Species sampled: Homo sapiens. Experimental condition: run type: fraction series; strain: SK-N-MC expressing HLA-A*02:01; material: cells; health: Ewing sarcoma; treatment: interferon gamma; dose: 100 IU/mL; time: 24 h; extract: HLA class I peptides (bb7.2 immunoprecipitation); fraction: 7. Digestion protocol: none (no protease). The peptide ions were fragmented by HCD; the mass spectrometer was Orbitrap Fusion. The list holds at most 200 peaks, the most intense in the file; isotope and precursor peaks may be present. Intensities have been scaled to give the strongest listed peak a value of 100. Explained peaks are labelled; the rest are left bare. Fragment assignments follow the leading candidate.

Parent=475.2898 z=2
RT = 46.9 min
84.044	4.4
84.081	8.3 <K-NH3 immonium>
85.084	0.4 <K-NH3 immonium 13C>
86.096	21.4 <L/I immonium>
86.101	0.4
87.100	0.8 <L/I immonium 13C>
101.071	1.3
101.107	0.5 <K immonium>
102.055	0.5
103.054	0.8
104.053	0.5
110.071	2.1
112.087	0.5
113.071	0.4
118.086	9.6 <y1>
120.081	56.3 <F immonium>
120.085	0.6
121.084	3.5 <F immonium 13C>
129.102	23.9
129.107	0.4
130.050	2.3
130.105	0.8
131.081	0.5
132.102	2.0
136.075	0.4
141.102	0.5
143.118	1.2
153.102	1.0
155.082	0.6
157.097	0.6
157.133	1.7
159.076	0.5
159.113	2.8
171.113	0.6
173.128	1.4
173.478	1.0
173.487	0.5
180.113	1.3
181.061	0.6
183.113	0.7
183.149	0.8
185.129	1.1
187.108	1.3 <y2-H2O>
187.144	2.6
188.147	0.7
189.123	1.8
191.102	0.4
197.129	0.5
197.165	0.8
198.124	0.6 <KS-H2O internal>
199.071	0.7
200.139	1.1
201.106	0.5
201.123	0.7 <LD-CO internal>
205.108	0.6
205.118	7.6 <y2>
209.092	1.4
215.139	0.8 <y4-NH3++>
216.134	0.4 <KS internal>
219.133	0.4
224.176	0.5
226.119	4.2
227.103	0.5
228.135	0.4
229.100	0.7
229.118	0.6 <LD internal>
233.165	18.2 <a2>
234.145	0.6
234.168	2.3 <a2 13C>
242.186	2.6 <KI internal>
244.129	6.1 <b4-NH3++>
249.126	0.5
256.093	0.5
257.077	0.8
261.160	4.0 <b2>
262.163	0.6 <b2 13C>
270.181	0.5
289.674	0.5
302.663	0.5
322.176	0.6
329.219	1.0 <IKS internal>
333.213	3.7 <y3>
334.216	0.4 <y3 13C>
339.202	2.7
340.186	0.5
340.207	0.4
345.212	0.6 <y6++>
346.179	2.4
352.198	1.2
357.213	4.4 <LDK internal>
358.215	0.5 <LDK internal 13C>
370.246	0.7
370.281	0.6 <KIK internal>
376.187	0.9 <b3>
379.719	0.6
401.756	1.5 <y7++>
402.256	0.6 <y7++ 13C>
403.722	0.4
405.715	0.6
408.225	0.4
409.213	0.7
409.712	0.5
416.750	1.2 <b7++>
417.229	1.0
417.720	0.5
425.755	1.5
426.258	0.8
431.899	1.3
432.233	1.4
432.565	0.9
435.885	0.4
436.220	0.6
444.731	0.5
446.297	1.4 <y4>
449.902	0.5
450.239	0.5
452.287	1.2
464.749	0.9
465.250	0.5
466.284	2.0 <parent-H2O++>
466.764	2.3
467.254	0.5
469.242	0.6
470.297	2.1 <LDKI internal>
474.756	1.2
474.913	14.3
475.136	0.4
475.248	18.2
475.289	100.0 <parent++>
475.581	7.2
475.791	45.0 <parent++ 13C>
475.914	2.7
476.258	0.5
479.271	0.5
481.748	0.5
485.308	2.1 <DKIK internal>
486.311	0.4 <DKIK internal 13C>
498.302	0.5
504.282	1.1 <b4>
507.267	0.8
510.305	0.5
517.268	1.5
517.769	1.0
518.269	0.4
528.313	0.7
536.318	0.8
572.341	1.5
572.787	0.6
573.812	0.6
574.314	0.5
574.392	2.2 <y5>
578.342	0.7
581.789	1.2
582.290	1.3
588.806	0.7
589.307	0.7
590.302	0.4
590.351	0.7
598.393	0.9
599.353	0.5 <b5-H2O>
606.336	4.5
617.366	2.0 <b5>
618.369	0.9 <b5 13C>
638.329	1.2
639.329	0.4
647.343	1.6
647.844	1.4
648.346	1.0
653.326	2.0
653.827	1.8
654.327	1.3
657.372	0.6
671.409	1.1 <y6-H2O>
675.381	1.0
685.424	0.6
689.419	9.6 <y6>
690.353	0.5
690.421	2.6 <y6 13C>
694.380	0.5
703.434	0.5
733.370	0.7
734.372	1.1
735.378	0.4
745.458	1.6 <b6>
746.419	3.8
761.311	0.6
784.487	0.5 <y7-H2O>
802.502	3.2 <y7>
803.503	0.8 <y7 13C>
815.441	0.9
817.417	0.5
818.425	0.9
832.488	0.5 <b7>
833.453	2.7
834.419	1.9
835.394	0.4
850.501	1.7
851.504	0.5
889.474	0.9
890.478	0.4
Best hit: FLDKIKSV, probability 0.99
Precursor error: +0.7 ppm
Bonds covered: 7 of 7
Probable second peptide in the scan: KQIGTFASV/2 at m/z 475.77, with 370.246 b3, 528.313 b5, 675.381 b6, 694.380 y7, 746.419 b7, 833.453 b8